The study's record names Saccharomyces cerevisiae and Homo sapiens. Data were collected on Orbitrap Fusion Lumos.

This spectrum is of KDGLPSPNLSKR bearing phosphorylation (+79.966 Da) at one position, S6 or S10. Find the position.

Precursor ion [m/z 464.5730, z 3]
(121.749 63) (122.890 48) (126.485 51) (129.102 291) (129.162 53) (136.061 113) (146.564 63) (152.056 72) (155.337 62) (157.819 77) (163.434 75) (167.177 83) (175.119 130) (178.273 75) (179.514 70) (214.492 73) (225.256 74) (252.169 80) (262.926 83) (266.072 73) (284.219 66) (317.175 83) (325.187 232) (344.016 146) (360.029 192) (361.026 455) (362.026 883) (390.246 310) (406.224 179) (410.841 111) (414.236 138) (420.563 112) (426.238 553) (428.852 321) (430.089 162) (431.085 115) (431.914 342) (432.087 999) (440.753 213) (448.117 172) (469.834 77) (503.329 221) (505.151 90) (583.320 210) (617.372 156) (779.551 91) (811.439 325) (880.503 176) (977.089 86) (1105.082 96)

The modification must be on S6, not on S10, to fit y3 at 390.246, y4 at 503.329 and y5 at 617.372. It is on S6, making the peptide KDGLPS[+79.9663]PNLSKR.

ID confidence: 0.99
What each peak is: 175.119 [y1] | 252.169 [y4^2] | 325.187 [int PNL] | 390.246 [y3] | 414.236 [b4] | 431.914 [precursor-H3PO4^3] | 440.753 [y8-H3PO4^2] | 503.329 [y4] | 583.320 [y11-H3PO4^2] | 617.372 [y5] | 880.503 [y8-H3PO4]